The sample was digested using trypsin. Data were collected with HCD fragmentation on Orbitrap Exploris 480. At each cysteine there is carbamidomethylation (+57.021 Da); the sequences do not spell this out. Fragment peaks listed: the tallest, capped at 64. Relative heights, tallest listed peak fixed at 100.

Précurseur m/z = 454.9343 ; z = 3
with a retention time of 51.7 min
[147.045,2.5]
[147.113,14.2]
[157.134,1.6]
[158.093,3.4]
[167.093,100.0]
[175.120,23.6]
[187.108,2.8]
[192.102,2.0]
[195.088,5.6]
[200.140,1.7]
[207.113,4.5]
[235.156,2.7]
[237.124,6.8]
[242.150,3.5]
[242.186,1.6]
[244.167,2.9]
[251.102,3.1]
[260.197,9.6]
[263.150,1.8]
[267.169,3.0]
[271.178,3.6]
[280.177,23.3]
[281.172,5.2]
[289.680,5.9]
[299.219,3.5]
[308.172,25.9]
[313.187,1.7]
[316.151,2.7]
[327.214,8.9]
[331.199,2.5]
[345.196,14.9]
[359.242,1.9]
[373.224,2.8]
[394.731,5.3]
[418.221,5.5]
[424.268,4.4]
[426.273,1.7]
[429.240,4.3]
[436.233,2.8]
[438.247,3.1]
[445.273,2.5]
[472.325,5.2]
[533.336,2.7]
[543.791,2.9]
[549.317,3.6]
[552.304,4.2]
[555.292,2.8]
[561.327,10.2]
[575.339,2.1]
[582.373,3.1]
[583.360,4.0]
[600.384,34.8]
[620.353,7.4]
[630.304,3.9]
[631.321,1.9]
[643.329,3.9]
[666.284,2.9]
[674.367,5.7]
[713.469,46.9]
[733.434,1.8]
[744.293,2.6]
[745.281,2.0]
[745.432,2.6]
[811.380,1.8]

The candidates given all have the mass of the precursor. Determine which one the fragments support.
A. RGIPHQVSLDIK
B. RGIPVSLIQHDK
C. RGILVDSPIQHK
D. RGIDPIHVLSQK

Option A, RGIPHQVSLDIK. In terms of matched b and y ions, the counts are 10 for A, 4 for B, 3 for C and 3 for D.

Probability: 99%
Assignments: 147.113 is y1 | 242.186 is y2-H2O | 260.197 is y2 | 299.219 is a3 | 327.214 is b3 | 345.196 is b6^2+ | 394.731 is b7^2+ | 424.268 is b4 | 429.240 is b8-H2O^2+ | 438.247 is b8^2+ | 533.336 is a5 | 543.791 is b10-NH3^2+ | 552.304 is b10^2+ | 561.327 is b5 | 575.339 is y5